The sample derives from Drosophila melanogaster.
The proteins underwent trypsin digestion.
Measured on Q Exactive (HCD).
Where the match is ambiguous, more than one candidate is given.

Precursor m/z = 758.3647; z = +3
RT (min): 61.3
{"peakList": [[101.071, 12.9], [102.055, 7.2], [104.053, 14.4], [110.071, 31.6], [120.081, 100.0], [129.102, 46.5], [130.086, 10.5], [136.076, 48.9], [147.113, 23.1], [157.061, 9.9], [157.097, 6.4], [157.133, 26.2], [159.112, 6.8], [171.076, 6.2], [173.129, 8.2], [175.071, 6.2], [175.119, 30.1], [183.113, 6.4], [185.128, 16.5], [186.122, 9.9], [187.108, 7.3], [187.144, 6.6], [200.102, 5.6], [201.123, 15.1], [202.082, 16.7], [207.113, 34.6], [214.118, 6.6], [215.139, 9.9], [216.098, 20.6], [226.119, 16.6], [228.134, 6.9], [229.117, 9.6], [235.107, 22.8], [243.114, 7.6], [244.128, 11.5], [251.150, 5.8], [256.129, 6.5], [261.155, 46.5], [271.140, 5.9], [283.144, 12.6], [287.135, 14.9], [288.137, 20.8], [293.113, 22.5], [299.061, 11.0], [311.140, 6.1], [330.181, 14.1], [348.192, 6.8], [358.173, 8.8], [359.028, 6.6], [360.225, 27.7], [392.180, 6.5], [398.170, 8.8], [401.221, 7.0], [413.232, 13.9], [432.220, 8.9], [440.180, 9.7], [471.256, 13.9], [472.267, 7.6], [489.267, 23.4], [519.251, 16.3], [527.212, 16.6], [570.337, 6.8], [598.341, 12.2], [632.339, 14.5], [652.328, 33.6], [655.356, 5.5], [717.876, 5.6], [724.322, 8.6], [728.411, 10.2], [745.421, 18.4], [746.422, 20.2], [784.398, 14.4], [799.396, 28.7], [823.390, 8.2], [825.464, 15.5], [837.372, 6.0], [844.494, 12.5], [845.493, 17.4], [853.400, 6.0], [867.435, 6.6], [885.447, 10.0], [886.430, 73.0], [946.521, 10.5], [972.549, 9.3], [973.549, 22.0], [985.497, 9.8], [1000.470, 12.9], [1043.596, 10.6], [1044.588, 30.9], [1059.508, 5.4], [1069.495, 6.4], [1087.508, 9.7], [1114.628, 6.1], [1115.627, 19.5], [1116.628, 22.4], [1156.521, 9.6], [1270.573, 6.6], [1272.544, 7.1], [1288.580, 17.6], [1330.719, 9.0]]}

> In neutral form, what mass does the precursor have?
Neutral mass: 2272.072 Da; formula: (m/z − 1.00728) × 3.

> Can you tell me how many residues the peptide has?
The peptide is 20 residues long.

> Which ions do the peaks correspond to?
102.055 imm E, 110.071 imm H, 120.081 imm F, 129.102 y1-H2O, 130.086 y1-NH3, 136.076 imm Y, 147.113 y1, 157.061 internal SS-H2O, 159.112 internal VS-CO, 173.129 internal SI-CO, 175.071 internal SS, 183.113 internal SI-H2O, 186.122 internal NV-CO, 187.108 internal VS, 201.123 internal SI, 202.082 internal SN, 207.113 a2, 214.118 internal NV, 229.117 internal EV, 235.107 b2, 244.128 y2-NH3, 251.150 internal IH, 261.155 y2, 283.144 internal FY-CO, 293.113 internal YE, 311.140 internal FY, 330.181 b3-H2O, 348.192 b3, 360.225 y3, 392.180 internal YEV, 398.170 internal SFY, 440.180 internal FYE, 471.256 y4-H2O, 489.267 y4, 527.212 internal SFYE, 652.328 y5, 655.356 b6, 784.398 b7, 799.396 y6, 867.435 b8-H2O, 885.447 b8, 886.430 y7, 985.497 y8, 1000.470 b9, 1059.508 a10, 1069.495 b10-H2O, 1087.508 b10, 1156.521 b11-H2O, 1270.573 b12-H2O, 1288.580 b12

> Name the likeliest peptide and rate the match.
FSIIHGETN[Deamidated]SSNVSFYEVNK
Estimated confidence: 99%

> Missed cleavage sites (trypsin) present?
Missed cleavages: none.

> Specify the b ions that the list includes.
b2, b3, b6, b7, b8, b9, b10 and b12.

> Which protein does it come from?
Eukaryotic translation initiation factor 3 subunit B (eIF3b, Q0E940), residues 459 to 478.